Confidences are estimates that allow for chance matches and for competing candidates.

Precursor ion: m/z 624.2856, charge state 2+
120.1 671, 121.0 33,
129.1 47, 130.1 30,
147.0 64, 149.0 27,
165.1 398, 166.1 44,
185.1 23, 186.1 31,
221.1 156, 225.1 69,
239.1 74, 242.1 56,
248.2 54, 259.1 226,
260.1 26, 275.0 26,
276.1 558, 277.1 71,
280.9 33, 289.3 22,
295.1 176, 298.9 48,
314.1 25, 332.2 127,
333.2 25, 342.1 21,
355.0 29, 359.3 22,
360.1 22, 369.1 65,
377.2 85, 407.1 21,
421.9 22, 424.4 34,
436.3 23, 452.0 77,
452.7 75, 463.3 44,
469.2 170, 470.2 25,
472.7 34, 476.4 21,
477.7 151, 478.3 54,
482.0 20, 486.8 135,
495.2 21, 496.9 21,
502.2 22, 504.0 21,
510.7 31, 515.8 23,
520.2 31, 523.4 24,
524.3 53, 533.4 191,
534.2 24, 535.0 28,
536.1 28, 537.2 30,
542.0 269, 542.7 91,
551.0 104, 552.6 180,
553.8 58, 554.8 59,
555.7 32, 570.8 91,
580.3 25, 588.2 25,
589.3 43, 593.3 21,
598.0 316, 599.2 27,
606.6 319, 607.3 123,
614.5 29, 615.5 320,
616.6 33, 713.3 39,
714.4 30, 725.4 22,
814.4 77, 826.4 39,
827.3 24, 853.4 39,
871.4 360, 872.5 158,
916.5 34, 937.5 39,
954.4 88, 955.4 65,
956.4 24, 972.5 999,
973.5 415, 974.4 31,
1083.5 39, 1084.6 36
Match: FQTGTDEHGQK, probability 99%
Mods: none
Molecular formula: C52H78N16O20
Calculated monoisotopic mass: 1246.5578 Da
Matched intensity: 41%
Backbone bonds with an ion: 8 of 10
From protein: Methionine--tRNA ligase (metG, B8HZV7)
Location: 46-56
Protein's organism: Ruminiclostridium cellulolyticum
Stretches of unproven order: D6-E7, G9-Q10
Peak identities:
129.1,y1-H2O
147.0,y1
248.2,a2
259.1,b2-NH3
276.1,b2
332.2,y3
360.1,b3-NH3
377.2,b3
469.2,y4
470.2,y4 isotope
477.7,y9-H2O^2
486.8,y9^2
551.0,y10^2
580.3,y5-H2O
615.5,precursor-H2O^2
713.3,y6
814.4,y7
853.4,y8-H2O
871.4,y8
872.5,y8 isotope
916.5,b8
954.4,y9-H2O
972.5,y9

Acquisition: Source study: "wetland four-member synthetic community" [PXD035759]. Enzyme used for proteolysis: trypsin. MS instrument: LTQ Orbitrap Elite | fragmentation: HCD. Fragments were measured at unit resolution, so match them within 0.5 m/z.